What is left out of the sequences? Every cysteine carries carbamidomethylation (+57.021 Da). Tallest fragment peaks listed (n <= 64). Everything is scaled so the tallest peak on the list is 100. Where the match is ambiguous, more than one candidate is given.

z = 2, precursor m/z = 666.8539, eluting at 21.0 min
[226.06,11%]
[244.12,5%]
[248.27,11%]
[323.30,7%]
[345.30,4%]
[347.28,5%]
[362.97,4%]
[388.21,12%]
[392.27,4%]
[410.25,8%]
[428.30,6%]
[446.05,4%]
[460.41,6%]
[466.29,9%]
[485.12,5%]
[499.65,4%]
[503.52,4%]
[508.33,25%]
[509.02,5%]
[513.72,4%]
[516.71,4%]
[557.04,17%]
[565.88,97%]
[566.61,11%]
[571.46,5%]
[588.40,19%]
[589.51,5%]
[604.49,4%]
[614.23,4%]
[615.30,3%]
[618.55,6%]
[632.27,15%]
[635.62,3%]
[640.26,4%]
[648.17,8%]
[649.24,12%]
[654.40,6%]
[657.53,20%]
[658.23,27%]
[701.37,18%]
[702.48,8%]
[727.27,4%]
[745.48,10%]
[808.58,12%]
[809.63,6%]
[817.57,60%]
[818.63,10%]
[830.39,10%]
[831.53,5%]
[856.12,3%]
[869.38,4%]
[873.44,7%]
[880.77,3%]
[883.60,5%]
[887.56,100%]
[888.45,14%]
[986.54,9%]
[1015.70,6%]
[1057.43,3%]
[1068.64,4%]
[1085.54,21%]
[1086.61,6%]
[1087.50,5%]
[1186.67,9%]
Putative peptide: SDDKGEIQLVTK
Chance of being right: 99%
Other contenders: n/a
Mods: none
Molecular formula: C56H97N15O22
Cleavages seen: 10 of 11
Protein: DegV domain-containing protein (ACWI_27710, A0A1F2PEE6)
Location: 194-205
Neutral mass: 1331.693 Da
Stretches of unproven order: S1-D2
Matched peaks: y2 at 248.27, y3 at 347.28, b4-H2O at 428.30, y4 at 460.41, y9++ at 508.33, y10-H2O++ at 557.04, y10++ at 565.88, y5-NH3 at 571.46, y5 at 588.40, y5 13C at 589.51, b6-H2O at 614.23, b6 at 632.27, y6 at 701.37, y6 13C at 702.48, b7-H2O at 727.27, b7 at 745.48, y7 at 830.39, y7 13C at 831.53, b8 at 873.44, y8 at 887.56, y8 13C at 888.45, b9 at 986.54, y9 at 1015.70, b10-NH3 at 1068.64, b10 at 1085.54, b10 13C at 1086.61, b11 at 1186.67

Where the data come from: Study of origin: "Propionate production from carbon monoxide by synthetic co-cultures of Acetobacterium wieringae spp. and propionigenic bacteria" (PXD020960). The study's record names Acetobacterium wieringae and Anaerotignum neopropionicum DSM 3847. Recorded for this sample: strain: Acetobacterium wieringae strain JM + Anaerotignum neopropionicum DSM 3847; material: cell pellet; treatment: carbon monoxide with 20 mM acetate; medium: basal medium with 1 mM formate, 0.1 g/L yeast extract, 20 mM acetate, CO/N2/CO2 (50:30:20) headspace; time: day 15; extract: SDS lysate, in-gel trypsin digest; fraction: gel slice 3. Digestion enzyme: trypsin. Fragmentation: CID; instrument: LTQ Orbitrap. Fragment m/z values are accurate only to about 0.5.